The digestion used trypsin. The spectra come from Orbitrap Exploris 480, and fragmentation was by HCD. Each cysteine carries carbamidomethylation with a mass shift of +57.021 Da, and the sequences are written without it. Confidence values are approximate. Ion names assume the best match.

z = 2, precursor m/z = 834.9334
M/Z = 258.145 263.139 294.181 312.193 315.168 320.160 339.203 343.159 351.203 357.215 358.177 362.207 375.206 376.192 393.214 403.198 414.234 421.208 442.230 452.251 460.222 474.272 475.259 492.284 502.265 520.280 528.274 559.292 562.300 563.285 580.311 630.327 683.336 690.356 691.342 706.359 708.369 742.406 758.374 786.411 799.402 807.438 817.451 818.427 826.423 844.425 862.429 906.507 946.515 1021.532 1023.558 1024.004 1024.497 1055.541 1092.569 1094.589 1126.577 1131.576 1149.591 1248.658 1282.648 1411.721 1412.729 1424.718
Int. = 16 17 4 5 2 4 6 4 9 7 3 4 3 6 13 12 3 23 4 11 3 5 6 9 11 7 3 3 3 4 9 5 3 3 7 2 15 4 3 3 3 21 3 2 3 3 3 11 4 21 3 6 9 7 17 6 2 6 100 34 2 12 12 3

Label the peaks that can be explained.
351.203 is y3 +FGK; 452.251 is y4 +T; 580.311 is y5 +Q; 708.369 is y6 +Q; 807.438 is y7 +V; 906.507 is y8 +V; 1021.532 is y9 +D; 1092.569 is y10 +A; 1149.591 is y11 +G; 1248.658 is y12 +V; 1411.721 is y13 +Y; 706.359 is y13^2; 258.145 is b3 +GTV; 421.208 is b4 +Y; 520.280 is b5 +V; 862.429 is b9; 562.300 is y5-H2O; 563.285 is y5-NH3; 690.356 is y6-H2O; 691.342 is y6-NH3; 1131.576 is y11-H2O; 403.198 is b4-H2O; 502.265 is b5-H2O; 559.292 is b6-H2O; 630.327 is b7-H2O; 844.425 is b9-H2O; 393.214 is a4; 492.284 is a5; 826.423 is precursor-NH3^2; 263.139 is internal VY; 320.160 is internal YVG; 343.159 is internal VGAD; 362.207 is internal VYV; 442.230 is internal DVVQ; 1412.729 is y13+i

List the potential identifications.
GTVYVGADVVQQTFGK
ID confidence: 0.99
Not ruled out: none found

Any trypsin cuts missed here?
Zero missed sites.

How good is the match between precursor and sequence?
The calculated m/z comes out at 834.9332, for an error of +0.2 ppm.